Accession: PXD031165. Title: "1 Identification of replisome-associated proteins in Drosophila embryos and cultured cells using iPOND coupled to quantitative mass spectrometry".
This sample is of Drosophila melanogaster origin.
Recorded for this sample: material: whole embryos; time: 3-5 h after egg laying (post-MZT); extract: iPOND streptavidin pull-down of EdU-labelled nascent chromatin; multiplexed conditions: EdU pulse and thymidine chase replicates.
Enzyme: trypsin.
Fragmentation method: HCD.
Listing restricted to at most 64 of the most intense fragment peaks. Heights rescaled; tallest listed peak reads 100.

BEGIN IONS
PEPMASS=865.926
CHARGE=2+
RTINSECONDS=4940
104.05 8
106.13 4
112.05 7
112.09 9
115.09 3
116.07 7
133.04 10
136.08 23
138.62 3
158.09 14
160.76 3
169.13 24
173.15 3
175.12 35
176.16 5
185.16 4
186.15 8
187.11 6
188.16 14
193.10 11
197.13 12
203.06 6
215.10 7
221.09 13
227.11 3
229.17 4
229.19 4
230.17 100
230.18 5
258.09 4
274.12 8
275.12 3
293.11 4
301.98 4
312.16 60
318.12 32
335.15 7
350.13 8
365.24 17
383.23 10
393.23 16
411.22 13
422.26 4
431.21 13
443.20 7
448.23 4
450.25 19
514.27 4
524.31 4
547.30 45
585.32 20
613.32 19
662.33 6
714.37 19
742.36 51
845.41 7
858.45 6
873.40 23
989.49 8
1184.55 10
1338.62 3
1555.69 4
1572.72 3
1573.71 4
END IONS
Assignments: 175.12 is y1 +R, 335.15 is y2 +C[Carbamidomethyl], 448.23 is y3 +L, 547.30 is y4 +V, 662.33 is y5 +D, 858.45 is y7 +PV, 989.49 is y8 +M, 1338.62 is y11 +GYE, 393.23 is b1 +[TMT6plex]-Y, 450.25 is b2 +G, 613.32 is b3 +Y, 742.36 is b4 +E, 873.40 is b5 +M, 1184.55 is b8 +PVD, 158.09 is y1-NH3, 318.12 is y2-NH3, 431.21 is y3-NH3, 365.24 is a1, 422.26 is a2, 585.32 is a3, 714.37 is a4, 845.41 is a5, 169.13 is int. PV-CO, 187.11 is int. VD-CO, 193.10 is int. GY-CO, 197.13 is int. PV, 215.10 is int. VD, 221.09 is int. GY, 274.12 is int. LC[Carbamidomethyl], 293.11 is int. YE, 312.16 is int. PVD, 350.13 is int. GYE, 411.22 is int. PVDV, 443.20 is int. MPVD, 524.31 is int. PVDVL, 104.05 is imm. M, 112.09 is imm. R-NH3, 133.04 is imm. C(cam), 136.08 is imm. Y, 230.17 is tag ion
Suggested sequence: [TMT6plex]-YGYEMPVDVLC[Carbamidomethyl]R
Match confidence: confident, 99%
Could also be: none close
PTMs: a TMT 6/10/11-plex tag on the N-terminus and carbamidomethylation on C11
Cleavages seen: 10 of 11
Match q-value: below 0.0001
Protein match: Proteasome subunit alpha type-6 (Prosalpha1, Q9XZJ4)
Protein positions: 105-116